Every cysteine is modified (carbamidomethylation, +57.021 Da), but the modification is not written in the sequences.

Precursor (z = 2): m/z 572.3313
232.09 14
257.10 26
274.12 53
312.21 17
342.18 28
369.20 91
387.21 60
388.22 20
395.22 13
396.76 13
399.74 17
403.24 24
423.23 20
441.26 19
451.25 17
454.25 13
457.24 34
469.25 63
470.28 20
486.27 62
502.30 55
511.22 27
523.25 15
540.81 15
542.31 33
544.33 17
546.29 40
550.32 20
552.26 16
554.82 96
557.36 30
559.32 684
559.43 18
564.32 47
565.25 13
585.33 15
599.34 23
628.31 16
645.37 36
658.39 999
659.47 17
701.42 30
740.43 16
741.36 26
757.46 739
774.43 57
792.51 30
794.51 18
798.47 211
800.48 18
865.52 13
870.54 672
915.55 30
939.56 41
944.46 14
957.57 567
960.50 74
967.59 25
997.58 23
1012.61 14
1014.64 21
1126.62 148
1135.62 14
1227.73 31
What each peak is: 502.30 is y_4, 559.32 is y_5 +G, 658.39 is y_6 +V, 757.46 is y_7 +V, 870.54 is y_8 +L, 957.57 is y_9 +S, 274.12 is b_2 +WS, 387.21 is b_3 +L, 486.27 is b_4 +V, 740.43 is y_7-17, 939.56 is y_9-18, 470.28 is y_9-18^2+, 369.20 is b_3-18
Best match: WSLVVGDIVR
Conf.: confident
Elemental formula: C53H86N14O14
Theoretical neutral mass: 1142.6448 Da
Matched intensity: 71%
Backbone bonds with an ion: 6 of 9
Observed mass: 1142.648 Da
Residues the ladder does not order: D7-R10

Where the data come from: Derived from Phytophthora nicotianae. Recorded for this sample: material: zoospore flagella membrane fraction; time: zoospore stage; medium: V8 liquid medium, then 2% water agar for 7 days, zoospores released in water; extract: membrane-enriched (Mem-PER), SDS-PAGE gel band in-gel tryptic digest. The digesting enzyme was trypsin. Analysis was carried out on timsTOF Pro.